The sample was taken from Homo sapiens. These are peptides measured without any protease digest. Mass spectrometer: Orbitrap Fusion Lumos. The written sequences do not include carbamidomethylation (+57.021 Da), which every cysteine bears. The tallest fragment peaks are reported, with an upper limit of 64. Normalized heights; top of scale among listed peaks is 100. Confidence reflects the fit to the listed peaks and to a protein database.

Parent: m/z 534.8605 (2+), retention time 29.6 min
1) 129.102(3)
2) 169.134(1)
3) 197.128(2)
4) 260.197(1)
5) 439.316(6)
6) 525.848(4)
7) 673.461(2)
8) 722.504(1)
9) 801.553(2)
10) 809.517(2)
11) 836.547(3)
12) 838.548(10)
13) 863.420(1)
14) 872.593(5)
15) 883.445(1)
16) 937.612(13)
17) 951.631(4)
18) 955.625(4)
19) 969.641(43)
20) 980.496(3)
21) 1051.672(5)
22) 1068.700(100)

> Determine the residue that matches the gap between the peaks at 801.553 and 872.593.
Observed 71.040, residue mass 71.037, matched to alanine (A).

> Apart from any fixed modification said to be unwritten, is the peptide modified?
No modifications to list.

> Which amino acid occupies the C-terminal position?
That is leucine or isoleucine (L/I).

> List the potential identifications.
VPAKAKLTKL
Estimated confidence: confident, 99%

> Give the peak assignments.
y2 260.197; y6 673.461; y7 801.553; y8 872.593; y9 969.641; b2 197.128; b8 809.517; b9 937.612; y9-18 951.631; a2 169.134; precursor-18(2+) 525.848

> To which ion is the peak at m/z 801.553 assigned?
m/z 801.553: y7, the last 7 residues (KAKLTKL), charge 1+.